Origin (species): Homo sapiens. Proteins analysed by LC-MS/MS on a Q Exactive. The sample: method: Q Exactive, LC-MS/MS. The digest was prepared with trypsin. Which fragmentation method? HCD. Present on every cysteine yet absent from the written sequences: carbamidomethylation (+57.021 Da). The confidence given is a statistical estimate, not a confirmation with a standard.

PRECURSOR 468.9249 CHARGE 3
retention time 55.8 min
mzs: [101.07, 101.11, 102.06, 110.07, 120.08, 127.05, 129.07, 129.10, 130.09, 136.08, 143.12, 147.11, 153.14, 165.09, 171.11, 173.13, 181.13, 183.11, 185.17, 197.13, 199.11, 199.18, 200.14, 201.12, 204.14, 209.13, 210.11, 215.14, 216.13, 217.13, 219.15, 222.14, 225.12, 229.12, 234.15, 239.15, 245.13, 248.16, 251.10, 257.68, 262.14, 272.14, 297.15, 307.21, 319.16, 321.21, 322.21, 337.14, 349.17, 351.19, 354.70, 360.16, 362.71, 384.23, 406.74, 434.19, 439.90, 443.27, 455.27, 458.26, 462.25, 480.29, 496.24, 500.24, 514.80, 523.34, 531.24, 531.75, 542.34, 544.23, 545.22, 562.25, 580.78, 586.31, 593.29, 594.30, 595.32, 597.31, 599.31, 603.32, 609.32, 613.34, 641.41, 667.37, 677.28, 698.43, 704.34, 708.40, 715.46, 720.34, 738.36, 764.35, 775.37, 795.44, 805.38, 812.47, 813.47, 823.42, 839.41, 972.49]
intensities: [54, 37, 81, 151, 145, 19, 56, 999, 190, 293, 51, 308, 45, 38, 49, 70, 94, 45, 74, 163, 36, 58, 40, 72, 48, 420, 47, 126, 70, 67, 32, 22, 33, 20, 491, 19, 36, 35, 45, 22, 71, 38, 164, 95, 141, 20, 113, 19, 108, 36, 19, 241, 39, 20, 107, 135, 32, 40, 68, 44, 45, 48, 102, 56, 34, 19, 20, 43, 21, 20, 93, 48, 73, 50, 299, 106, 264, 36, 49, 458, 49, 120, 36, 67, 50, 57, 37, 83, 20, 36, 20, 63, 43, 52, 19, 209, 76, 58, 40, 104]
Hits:
1) AKSRVVGNPFDSK | confident
Modified residues: none
Formula: C61H101N19O19
Monoisotopic mass: 1403.7521 Da
Precursor error: +0.5 ppm
Share of listed intensity explained: 48%
Bond coverage: 11 of 12
Source protein: Aldehyde dehydrogenase, mitochondrial (ALDH2, P05091)
Position in protein: 343-355
Protein's organism: Homo sapiens
Neutral mass: 1403.753 Da
Stretches of unproven order: S3-R4
Annotated peaks:
147.11  y1
234.15  y2
349.17  y3
496.24  y4
593.29  y5
297.15  y5^2
764.35  y7
603.32  y11^2
667.37  y12^2
200.14  b2
443.27  b4
222.14  b4^2
542.34  b5
641.41  b6
321.21  b6^2
698.43  b7
812.47  b8
406.74  b8^2
455.27  b9^2
586.31  b11^2
129.10  y1-H2O
130.09  y1-NH3
216.13  y2-H2O
183.11  b2-NH3
795.44  b8-NH3
360.16  internal PFD
101.11  K immonium
120.08  F immonium